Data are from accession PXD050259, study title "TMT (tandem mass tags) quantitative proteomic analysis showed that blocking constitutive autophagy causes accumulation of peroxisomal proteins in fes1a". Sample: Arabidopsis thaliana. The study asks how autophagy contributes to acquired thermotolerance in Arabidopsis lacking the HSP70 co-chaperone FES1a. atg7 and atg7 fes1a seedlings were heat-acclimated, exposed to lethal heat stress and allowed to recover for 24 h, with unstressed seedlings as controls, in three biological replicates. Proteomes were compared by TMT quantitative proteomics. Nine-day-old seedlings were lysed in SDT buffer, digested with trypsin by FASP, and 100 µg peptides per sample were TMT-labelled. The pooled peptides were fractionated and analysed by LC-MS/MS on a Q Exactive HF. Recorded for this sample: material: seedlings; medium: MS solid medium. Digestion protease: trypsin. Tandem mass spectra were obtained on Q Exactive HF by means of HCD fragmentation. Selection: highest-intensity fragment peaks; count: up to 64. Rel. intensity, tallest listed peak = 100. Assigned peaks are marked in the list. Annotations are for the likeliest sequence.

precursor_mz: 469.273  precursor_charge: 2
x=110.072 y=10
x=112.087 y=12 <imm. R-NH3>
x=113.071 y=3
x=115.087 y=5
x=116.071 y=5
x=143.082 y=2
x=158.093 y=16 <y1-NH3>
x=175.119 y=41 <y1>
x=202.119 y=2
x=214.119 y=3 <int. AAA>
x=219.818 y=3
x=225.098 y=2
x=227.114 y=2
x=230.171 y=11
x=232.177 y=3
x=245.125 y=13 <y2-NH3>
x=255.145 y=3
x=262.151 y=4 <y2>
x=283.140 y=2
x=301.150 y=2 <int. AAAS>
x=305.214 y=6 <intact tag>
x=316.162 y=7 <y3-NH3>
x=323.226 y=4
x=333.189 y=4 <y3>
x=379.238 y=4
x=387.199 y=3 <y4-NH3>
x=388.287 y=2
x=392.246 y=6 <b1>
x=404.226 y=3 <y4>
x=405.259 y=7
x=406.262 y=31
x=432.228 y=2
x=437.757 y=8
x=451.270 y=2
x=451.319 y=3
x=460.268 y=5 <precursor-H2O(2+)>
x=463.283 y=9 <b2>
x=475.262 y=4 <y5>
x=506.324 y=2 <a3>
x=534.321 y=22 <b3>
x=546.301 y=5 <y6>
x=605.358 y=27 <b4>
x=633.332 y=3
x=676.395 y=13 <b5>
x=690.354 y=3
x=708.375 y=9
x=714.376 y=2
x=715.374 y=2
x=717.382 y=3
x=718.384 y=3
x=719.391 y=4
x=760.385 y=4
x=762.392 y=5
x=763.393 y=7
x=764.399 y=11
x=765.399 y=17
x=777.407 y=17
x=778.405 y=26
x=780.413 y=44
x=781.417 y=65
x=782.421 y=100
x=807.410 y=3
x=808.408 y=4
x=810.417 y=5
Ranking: {"[TMTpro]-SAAAASR": "99%"}
Explained intensity: 31% | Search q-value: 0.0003 | Protein match: Rhodanese-like domain-containing protein 9, chloroplastic (STR9, O48529) | Protein's organism: Arabidopsis thaliana